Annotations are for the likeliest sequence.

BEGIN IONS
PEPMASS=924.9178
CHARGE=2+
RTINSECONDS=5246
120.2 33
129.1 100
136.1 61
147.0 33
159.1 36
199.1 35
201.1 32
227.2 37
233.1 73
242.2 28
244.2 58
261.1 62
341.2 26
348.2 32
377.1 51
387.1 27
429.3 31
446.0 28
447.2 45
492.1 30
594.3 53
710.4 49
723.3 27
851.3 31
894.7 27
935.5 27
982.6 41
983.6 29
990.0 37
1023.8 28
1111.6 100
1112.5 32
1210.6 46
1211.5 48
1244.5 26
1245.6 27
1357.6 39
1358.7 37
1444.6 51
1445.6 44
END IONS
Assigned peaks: 129.1 is y1-H2O, 1111.6 is y8, 261.1 is y2, 136.1 is imm Y, 594.3 is y4, 1444.6 is y11, 377.1 is a4, 1210.6 is y9, 447.2 is y3, 1445.6 is y11 iso1, 982.6 is y7, 1357.6 is y10, 1358.7 is y10 iso1, 159.1 is imm W, 147.0 is y1, 120.2 is imm F, 1112.5 is y8 iso1, 851.3 is y6, 429.3 is y3-H2O, 492.1 is b5, 983.6 is y7 iso1, 242.2 is b3, 723.3 is y5, 387.1 is b4-H2O
Plausible peptides:
- SGPYSFVEMQEFWNK, probability 99%
Formula: C86H117N19O25S | Monoisotopic mass: 1847.8189 Da | Precursor error: +1.2 ppm | Intensity explained: 64% | Measured neutral mass: 1847.821 Da | Residues the ladder does not order: S1-P3

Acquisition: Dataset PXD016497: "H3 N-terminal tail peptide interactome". Source species: Xenopus laevis. Sample conditions: material: egg extract; extract: biotinylated H3.3 N-terminal tail peptide pull-down, streptavidin beads. Digestion of the proteins employed trypsin. Tandem mass spectra were obtained on Orbitrap Fusion by means of HCD fragmentation. Fragments were measured at unit resolution, so match them within 0.5 m/z.